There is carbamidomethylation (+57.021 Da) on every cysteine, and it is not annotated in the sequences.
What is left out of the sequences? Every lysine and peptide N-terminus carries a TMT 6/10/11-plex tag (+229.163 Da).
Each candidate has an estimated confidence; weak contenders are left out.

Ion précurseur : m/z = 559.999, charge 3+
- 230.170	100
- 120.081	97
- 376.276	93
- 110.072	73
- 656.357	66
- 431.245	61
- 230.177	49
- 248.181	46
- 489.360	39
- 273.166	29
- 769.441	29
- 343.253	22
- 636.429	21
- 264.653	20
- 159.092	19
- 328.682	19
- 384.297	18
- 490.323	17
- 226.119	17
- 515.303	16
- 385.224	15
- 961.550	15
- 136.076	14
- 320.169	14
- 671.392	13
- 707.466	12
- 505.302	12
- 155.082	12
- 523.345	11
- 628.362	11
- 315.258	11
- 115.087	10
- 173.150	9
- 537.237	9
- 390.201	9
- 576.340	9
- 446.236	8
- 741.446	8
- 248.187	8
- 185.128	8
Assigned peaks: 376.276 y1 | 489.360 y2 | 636.429 y3 | 707.466 y4 | 431.245 b2 | 656.357 b4 | 769.441 b5 | 628.362 a4 | 741.446 a5 | 120.081 F immonium | 230.170 intact tag
Likeliest peptide: SNPQLMAAFIK 0.99
Molecular formula: C71[13C]8H130N16[15N]2O19S
Observed mass: 1676.975 Da
Residues whose order the peaks leave open: S1-N2, P3-Q4, M6-A7

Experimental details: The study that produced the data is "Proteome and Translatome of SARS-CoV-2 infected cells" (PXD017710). The sample derives from Homo sapiens. Sample conditions: run type: fraction series; material: cells; fraction: 8. Enzymatic digestion was performed using trypsin. Acquired on Q Exactive HF with HCD.